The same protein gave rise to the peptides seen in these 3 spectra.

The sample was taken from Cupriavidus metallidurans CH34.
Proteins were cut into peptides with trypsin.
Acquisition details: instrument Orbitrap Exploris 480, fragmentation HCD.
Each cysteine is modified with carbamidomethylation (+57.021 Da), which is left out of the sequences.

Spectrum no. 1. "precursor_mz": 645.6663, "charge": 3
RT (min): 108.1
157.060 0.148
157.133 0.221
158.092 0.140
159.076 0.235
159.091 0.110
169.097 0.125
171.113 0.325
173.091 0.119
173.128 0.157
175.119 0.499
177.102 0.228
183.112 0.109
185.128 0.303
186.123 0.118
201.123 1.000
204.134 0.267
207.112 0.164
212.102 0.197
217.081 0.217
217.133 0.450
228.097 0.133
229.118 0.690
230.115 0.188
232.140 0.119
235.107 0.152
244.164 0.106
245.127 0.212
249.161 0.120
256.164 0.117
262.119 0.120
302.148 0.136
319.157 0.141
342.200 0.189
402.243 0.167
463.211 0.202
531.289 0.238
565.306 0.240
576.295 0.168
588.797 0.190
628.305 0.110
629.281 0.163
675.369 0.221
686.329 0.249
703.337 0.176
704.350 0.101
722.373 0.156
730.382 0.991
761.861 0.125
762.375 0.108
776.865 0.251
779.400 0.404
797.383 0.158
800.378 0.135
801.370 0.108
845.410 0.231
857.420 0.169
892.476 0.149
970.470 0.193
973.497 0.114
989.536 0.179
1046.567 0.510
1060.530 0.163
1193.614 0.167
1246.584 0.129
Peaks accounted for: y1 = 175.119 | y7 = 730.382 | y8 = 845.410 | y9 = 973.497 | y10 = 1060.530 | y12 = 1246.584 | y14++ = 761.861 | y15++ = 797.383 | b2 = 229.118 | b3 = 342.200 | b5 = 576.295 | y1-NH3 = 158.092 | y2-NH3 = 245.127 | b8-H2O = 857.420 | b13-H2O++ = 686.329 | a2 = 201.123
Potential peptides:
- DLLAYLDASKDPSLGNSR	99%

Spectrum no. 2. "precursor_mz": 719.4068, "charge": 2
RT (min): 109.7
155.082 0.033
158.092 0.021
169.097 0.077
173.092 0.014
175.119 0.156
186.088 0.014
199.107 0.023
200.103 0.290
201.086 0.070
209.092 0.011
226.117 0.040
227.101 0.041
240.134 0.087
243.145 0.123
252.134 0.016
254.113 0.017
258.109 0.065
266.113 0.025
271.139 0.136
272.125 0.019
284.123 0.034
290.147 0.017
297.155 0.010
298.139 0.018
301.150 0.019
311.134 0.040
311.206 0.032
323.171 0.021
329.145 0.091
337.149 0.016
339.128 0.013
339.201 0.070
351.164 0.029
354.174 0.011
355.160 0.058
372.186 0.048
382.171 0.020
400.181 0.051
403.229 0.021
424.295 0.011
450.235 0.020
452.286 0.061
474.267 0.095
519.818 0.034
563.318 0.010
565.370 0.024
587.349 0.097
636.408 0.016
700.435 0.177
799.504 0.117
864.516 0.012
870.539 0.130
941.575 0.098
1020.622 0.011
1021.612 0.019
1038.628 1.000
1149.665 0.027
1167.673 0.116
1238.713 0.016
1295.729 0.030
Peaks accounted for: y1 = 175.119 | y2 = 290.147 | y3 = 403.229 | y4 = 474.267 | y5 = 587.349 | y6 = 700.435 | y7 = 799.504 | y8 = 870.539 | y9 = 941.575 | y10 = 1038.628 | y10++ = 519.818 | y11 = 1167.673 | y12 = 1238.713 | y13 = 1295.729 | b3 = 200.103 | b4 = 271.139 | b5 = 400.181 | y1-NH3 = 158.092 | y10-H2O = 1020.622 | y11-H2O = 1149.665 | b5-H2O = 382.171 | a4 = 243.145 | a5 = 372.186 | internal PA = 169.097 | internal AE-CO = 173.092 | internal EP-CO = 199.107 | internal AE = 201.086 | internal EP-H2O = 209.092 | internal EP = 227.101 | internal PAA = 240.134 | internal GAE = 258.109 | internal AEP = 298.139 | internal AGAE = 329.145 | internal PAAV = 339.201 | internal GAEP = 355.160 | internal PAAVL = 452.286 | internal PAAVLI = 565.370
Potential peptides:
- AAGAEPAAVLIALDR	99%

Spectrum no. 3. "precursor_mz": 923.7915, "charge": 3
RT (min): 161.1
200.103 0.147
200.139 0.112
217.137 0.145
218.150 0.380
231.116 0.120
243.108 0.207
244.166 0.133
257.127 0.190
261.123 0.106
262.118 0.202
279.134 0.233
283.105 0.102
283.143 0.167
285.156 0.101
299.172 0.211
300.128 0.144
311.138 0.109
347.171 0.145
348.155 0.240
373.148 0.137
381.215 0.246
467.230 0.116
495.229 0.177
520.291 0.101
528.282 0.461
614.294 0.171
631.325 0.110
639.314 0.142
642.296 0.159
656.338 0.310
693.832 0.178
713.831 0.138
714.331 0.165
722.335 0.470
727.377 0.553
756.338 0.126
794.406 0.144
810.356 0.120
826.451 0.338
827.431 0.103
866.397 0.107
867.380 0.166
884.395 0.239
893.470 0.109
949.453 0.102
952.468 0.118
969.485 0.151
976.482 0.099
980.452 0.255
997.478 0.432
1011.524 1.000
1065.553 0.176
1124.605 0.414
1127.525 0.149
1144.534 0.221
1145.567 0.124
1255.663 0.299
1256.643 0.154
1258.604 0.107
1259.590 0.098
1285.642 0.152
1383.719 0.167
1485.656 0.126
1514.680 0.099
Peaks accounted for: y2 = 218.150 | y3 = 381.215 | y4 = 528.282 | y5 = 656.338 | y6 = 727.377 | y7 = 826.451 | y9 = 1011.524 | y10 = 1124.605 | y11 = 1255.663 | y13 = 1383.719 | b3 = 348.155 | b4 = 495.229 | b5 = 642.296 | b6 = 756.338 | b8 = 884.395 | b9 = 997.478 | b10 = 1144.534 | b11 = 1258.604 | b14 = 1514.680 | y2-H2O = 200.139 | y5-NH3 = 639.314 | b7-NH3 = 810.356 | b8-H2O = 866.397 | b8-NH3 = 867.380 | b9-NH3 = 980.452 | b10-NH3 = 1127.525 | a4 = 467.230 | a5 = 614.294 | a9 = 969.485 | internal AQ = 200.103 | internal NQ = 243.108 | internal QGA = 257.127 | internal PY = 261.123 | internal FN = 262.118 | internal YF-CO = 283.143 | internal GQV = 285.156 | internal LGQ = 299.172 | internal NQG = 300.128 | internal YF = 311.138 | internal AQF = 347.171
Potential peptides:
- SPYFFNAGLFNQGAMLGQVAQFYAK	99%

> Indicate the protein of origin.
Orotate phosphoribosyltransferase (pyrE, Q1LS40).

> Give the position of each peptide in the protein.
SPYFFNAGLFNQGAMLGQVAQFYAK (37-61), AAGAEPAAVLIALDR (147-161), DLLAYLDASKDPSLGNSR (196-213).

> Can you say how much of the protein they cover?
The coverage comes to 58 of 225 residues, or 26%.